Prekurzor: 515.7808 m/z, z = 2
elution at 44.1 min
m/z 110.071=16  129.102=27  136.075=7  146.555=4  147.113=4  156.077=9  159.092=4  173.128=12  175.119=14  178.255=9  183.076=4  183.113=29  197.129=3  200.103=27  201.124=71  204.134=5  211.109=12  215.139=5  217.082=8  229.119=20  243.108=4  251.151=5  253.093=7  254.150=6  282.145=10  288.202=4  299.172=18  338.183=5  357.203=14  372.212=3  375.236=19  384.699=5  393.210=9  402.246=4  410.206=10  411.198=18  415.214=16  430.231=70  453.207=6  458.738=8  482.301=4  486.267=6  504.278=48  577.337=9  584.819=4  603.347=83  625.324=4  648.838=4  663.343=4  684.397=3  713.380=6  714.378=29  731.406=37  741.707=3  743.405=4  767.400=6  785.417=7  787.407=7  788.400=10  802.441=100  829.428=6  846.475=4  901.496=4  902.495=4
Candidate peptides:
- EVAQVESLR	confident, 99%
Mods: none; Molecular formula: C43H75N13O16; Calculated monoisotopic mass: 1029.5455 Da; Precursor mass error: +1.5 ppm; Matched intensity: 59%; Protein match: Nucleoprotein TPR (TPR, P12270); Location: 1215-1223; Organism: Homo sapiens; Precursor neutral mass: 1029.547 Da; Stretches of unproven order: E1-V2
Interpreted peaks: 175.119 = y(1) | 200.103 = internal AQ | 201.124 = a(2) | 211.109 = b(2)-H2O | 217.082 = internal ES | 229.119 = b(2) | 282.145 = b(3)-H2O | 288.202 = y(2) | 299.172 = internal VAQ | 357.203 = y(6)-H2O²⁺ | 375.236 = y(3) | 393.210 = y(7)-NH3²⁺ | 410.206 = b(4)-H2O | 486.267 = y(4)-H2O | 504.278 = y(4) | 603.347 = y(5) | 714.378 = y(6)-NH3 | 731.406 = y(6) | 785.417 = y(7)-NH3 | 802.441 = y(7)

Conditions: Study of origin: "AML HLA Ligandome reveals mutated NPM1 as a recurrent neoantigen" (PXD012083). This sample is of Homo sapiens origin. Sample details: clinical group: acute myeloid leukemia; extract: HLA-bound peptides (immunoprecipitation). Data were acquired on peptides that had not been treated with a protease. Spectra were acquired by HCD fragmentation.